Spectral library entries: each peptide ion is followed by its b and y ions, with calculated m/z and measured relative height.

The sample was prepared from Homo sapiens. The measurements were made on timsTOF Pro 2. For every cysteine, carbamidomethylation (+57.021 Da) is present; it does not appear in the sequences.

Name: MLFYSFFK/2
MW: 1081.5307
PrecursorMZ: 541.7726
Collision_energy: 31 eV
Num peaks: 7
245.132 81 b2
294.181 70 y2
441.250 35 y3
528.282 90 y4
691.345 27 y5
838.413 90 y6
951.497 100 y7

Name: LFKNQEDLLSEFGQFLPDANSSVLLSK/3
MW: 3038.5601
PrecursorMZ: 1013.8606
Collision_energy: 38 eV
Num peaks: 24
460.313 16 y4
503.298 38 b4
551.301 58 b9^2
565.806 71 y11^2
622.348 39 y12^2
646.413 42 y6
760.399 14 b6
761.383 32 b13^2
825.412 49 b14^2
847.488 36 y8
898.946 100 b15^2
918.525 57 y9
926.478 14 y17^2
955.488 16 b16^2
988.510 19 b8
1004.015 38 b17^2
1033.552 68 y10
1101.594 30 b9
1130.605 84 y11
1188.626 57 b10
1243.689 32 y12
1390.758 42 y13
1403.719 16 b25^2
1649.817 58 b14

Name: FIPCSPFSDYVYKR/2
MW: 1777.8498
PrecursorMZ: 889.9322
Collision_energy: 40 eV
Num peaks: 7
466.277 53 y3
565.346 92 y4
728.409 51 y5
1077.536 100 y8
1174.589 71 y9
1261.621 45 y10
1518.705 69 y12

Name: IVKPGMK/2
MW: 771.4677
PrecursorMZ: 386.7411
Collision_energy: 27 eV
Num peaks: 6
278.153 13 y2
335.175 32 y3
432.228 100 y4
560.323 38 y5
626.369 17 b6
659.391 40 y6